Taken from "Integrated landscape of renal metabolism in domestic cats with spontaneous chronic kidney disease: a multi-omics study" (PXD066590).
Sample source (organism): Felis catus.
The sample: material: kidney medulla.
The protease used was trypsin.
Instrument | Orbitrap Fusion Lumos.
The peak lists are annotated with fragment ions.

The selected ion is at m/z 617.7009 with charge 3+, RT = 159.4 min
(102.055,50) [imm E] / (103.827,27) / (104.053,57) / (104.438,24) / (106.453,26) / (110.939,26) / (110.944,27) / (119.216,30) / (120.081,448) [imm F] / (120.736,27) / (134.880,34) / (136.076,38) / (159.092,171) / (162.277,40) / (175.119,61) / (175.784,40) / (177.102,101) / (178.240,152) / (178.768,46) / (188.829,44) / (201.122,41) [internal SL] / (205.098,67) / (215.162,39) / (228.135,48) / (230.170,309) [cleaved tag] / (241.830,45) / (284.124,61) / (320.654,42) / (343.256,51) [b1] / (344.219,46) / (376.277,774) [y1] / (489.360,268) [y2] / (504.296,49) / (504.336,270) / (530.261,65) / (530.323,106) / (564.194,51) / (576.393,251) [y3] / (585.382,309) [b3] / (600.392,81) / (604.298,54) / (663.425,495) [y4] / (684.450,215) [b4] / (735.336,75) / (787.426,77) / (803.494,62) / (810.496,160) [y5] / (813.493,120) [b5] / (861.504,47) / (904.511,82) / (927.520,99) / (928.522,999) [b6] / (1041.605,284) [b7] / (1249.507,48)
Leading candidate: (+229.16)-ILEVEDLFSSLK(+229.16)
Reliability: 0.99
Backbone bonds with an ion: 10 of 11 | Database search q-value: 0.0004 | Protein match: Protein PALS1 (PALS1, A0ABI8AA53) | Taxon: Felis catus | Residues the ladder does not order: L2-E3